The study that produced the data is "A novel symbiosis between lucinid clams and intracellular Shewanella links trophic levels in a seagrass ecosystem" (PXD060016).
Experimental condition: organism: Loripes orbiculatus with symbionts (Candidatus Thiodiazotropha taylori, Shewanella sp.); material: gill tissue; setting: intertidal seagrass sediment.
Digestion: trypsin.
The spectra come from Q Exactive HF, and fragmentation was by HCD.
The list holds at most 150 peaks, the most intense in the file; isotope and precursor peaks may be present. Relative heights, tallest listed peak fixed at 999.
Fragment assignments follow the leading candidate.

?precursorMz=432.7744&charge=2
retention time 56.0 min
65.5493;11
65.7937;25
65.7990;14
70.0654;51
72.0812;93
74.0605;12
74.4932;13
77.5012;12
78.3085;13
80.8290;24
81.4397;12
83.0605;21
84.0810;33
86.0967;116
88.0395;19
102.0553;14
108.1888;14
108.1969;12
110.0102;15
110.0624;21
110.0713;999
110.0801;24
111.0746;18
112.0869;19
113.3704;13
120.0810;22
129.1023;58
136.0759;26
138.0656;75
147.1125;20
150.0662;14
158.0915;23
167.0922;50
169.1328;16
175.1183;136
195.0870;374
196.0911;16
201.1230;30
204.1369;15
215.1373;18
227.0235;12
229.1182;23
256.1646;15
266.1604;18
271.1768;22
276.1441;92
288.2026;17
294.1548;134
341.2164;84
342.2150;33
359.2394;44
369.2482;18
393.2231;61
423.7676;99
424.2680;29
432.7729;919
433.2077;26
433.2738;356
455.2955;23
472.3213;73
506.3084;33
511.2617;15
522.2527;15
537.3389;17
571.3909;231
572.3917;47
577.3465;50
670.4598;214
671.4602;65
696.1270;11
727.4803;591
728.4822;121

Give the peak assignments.
175.1183 is y1 +R, 288.2026 is y2 +L, 359.2394 is y3 +A, 472.3213 is y4 +I, 571.3909 is y5 +V, 670.4598 is y6 +V, 727.4803 is y7 +G, 195.0870 is b2 +HG, 294.1548 is b3 +V, 393.2231 is b4 +V, 506.3084 is b5 +I, 577.3465 is b6 +A, 158.0915 is y1-NH3, 271.1768 is y2-NH3, 342.2150 is y3-NH3, 455.2955 is y4-NH3, 276.1441 is b3-H2O, 167.0922 is a2, 266.1604 is a3, 423.7676 is p-H2O^2, 432.7729 is p^2, 256.1646 is internal GVV, 369.2482 is internal GVVI, 72.0812 is immonium V, 86.0967 is immonium L/I, 110.0713 is immonium H, 112.0869 is immonium R-NH3, 111.0746 is immonium H 13C, 196.0911 is b2 13C, 424.2680 is p-H2O^2 13C, 433.2738 is p^2 13C, 572.3917 is y5 13C, 671.4602 is y6 13C, 728.4822 is y7 13C

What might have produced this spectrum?
* HGVVIALR (confidence 99%)